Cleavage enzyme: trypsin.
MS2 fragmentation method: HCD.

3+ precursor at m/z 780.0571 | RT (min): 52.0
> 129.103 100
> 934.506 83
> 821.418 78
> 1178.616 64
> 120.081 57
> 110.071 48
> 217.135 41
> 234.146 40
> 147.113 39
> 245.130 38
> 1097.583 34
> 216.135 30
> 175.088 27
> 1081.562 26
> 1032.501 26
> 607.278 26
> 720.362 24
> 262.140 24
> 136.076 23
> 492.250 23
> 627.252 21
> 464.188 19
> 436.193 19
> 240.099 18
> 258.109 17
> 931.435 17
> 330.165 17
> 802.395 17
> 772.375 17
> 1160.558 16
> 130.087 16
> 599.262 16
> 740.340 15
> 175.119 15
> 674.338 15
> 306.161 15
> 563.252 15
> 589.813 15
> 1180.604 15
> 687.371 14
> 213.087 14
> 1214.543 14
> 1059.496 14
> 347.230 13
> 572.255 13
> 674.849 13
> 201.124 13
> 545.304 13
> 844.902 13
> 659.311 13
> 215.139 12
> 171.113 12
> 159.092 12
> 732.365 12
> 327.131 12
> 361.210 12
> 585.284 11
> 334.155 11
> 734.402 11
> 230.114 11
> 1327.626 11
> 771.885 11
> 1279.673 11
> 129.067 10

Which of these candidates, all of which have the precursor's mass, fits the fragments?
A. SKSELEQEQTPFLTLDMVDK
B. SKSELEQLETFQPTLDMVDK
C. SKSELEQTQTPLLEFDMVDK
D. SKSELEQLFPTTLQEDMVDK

SKSELEQEQTPFLTLDMVDK, option A. The b and y ions that match come to 17 for A, 10 for B, 8 for C and 8 for D.

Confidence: 0.99
Peaks accounted for:
120.081 imm F
129.103 y1-18
130.087 y1-17
147.113 y1
215.139 internal LT
216.135 b2
217.135 internal PF-28
230.114 internal QT
240.099 internal EQ-18
245.130 internal PF
258.109 internal EQ
262.140 y2
330.165 internal SEL
361.210 y3
492.250 y4
589.813 y10^2+
607.278 y5
674.338 b6
687.371 internal PFLTLD
720.362 y6
802.395 b7
821.418 y7
931.435 b8
1059.496 b9
1081.562 y9
1160.558 b10
1178.616 y10
1279.673 y11